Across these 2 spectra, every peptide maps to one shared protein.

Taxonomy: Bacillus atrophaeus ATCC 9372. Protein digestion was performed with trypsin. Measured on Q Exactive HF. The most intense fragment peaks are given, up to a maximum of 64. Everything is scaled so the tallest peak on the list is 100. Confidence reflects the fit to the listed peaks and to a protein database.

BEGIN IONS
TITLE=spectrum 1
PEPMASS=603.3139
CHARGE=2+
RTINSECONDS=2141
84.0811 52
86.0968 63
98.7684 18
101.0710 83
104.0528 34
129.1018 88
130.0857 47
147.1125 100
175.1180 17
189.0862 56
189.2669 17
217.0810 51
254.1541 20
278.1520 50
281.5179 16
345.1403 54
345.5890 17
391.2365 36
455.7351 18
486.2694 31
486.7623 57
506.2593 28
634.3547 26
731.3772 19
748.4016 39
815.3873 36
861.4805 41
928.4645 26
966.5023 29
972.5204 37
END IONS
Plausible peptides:
* SEQLNKDIMK (confidence 99%)
Peak annotations:
147.1125 y1
278.1520 y2
391.2365 y3
506.2593 y4
634.3547 y5
748.4016 y6
861.4805 y7
217.0810 b2
345.1403 b3
815.3873 b7
928.4645 b8
129.1018 y1-18
130.0857 y1-17
731.3772 y6-17
972.5204 y8-17
486.2694 y8-18^2
486.7623 y8-17^2
455.7351 b8-18^2
189.0862 a2
84.0811 imm K-17
86.0968 imm L/I
101.0710 imm Q
104.0528 imm M

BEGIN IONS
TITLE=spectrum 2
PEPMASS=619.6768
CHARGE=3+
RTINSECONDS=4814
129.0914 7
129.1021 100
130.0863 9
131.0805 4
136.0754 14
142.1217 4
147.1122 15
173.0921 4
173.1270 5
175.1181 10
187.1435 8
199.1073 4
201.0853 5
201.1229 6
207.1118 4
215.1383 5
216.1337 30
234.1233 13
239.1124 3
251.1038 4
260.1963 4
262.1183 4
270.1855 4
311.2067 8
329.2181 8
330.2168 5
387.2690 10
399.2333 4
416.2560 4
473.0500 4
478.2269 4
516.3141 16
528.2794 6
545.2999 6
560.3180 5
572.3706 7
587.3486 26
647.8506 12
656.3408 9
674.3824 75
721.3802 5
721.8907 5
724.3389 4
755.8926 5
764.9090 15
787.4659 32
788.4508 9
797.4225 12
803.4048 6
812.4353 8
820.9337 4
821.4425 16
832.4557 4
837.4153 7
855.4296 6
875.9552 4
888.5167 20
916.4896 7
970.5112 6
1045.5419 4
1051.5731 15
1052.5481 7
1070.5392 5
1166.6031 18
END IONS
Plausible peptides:
* SKISFKDYTLSAEIVR (confidence 99%)
Peak annotations:
175.1181 y1
387.2690 y3
516.3141 y4
587.3486 y5
674.3824 y6
787.4659 y7
888.5167 y8
1051.5731 y9
1166.6031 y10
647.8506 y11^2
721.3802 y12^2
764.9090 y13^2
821.4425 y14^2
216.1337 b2
329.2181 b3
1070.5392 b9
755.8926 y13-18^2
812.4353 y14-18^2
199.1073 b2-17
311.2067 b3-18
545.2999 b5-18
1052.5481 b9-18
173.0921 AE-28 internal
173.1270 IS-28 internal
187.1435 TL-28 internal
201.0853 AE internal
201.1229 IS internal
215.1383 TL internal
478.2269 SFKD internal
136.0754 imm Y

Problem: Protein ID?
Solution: ATP-dependent RNA helicase DbpA (dbpA, A0ABN3ZFV8).

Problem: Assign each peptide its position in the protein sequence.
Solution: SKISFKDYTLSAEIVR (2-17), SEQLNKDIMK (398-407).

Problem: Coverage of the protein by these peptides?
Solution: 26 of 481 residues (5%).